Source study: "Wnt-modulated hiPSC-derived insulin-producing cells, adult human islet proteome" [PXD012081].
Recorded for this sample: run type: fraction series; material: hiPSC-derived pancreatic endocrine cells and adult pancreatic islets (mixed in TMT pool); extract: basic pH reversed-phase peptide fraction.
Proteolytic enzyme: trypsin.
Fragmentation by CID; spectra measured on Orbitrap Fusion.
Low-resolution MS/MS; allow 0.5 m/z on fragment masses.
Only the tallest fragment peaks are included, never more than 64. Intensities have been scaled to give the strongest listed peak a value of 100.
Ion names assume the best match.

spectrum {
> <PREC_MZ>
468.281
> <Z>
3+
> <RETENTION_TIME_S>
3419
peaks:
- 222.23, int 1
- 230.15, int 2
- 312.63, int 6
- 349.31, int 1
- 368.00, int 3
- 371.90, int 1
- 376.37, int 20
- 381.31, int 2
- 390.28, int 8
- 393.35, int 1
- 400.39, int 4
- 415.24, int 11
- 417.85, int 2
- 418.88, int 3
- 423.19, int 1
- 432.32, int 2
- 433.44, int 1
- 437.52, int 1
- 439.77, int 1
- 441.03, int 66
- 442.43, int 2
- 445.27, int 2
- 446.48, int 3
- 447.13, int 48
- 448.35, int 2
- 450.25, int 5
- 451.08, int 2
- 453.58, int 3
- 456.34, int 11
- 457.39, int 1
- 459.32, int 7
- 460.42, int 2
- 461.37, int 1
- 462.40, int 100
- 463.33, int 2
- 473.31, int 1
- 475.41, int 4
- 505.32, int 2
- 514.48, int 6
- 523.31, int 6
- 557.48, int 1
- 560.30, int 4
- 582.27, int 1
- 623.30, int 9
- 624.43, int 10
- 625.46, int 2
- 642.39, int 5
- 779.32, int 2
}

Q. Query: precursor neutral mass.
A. It is 1401.821 Da, since (m/z − 1.00728) × 3 gives that value.

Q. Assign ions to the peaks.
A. 376.37 is y1, 390.28 is b4 2+, 441.03 is b5 2+, 456.34 is b2, 457.39 is b2 M+1, 462.40 is precursor-H2O 3+, 514.48 is b6 2+, 523.31 is y2, 624.43 is y3 or b3-H2O, 642.39 is b3

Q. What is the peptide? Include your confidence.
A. [TMT6plex]-ILWHTM[Oxidation]K[TMT6plex], near certain, 99%

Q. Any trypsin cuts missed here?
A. None present.

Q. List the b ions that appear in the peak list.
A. b2, b3, b4, b5 and b6.